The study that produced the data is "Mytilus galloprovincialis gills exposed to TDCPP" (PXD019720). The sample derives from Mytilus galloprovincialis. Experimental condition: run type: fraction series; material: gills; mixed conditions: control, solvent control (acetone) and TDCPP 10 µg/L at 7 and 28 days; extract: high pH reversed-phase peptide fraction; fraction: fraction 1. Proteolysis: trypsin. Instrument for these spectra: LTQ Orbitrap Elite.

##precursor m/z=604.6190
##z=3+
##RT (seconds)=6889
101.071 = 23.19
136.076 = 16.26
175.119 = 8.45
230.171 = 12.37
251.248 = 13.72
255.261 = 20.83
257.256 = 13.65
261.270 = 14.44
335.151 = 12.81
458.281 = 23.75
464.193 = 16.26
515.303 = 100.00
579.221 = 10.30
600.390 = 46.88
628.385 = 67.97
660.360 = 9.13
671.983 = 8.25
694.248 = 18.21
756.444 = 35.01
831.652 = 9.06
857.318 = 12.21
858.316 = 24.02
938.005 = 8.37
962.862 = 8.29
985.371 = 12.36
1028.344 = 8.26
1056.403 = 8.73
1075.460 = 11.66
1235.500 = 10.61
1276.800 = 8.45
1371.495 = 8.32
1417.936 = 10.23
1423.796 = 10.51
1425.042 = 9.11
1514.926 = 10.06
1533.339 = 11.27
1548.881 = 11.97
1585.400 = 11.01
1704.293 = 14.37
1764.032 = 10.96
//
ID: [TMT6plex]-LDGLQAQYDDEC[Carbamidomethyl]R
Posterior probability: 99%
Modifications: a TMT 6/10/11-plex tag on the N-terminus and carbamidomethylation on C12; Molecular formula: C72[13C]4H119N20[15N]O28S; Calculated monoisotopic mass: 1810.8359 Da; Share of listed intensity explained: 61%; Backbone bonds with an ion: 11 of 12; From protein: Uncharacterized protein (MGAL_10B077567, A0A8B6HIW0); Taxon: Mytilus galloprovincialis; Precursor neutral mass: 1810.835 Da
Fragment ions: 175.119: y1, 335.151: y2, 464.193: y3, 579.221: y4, 694.248: y5, 857.318: y6, 985.371: y7, 1056.403: y8, 458.281: b2, 515.303: b3, 628.385: b4, 756.444: b5, 600.390: a4, 101.071: Imm-Q, 136.076: Imm-Y, 230.171: tag ion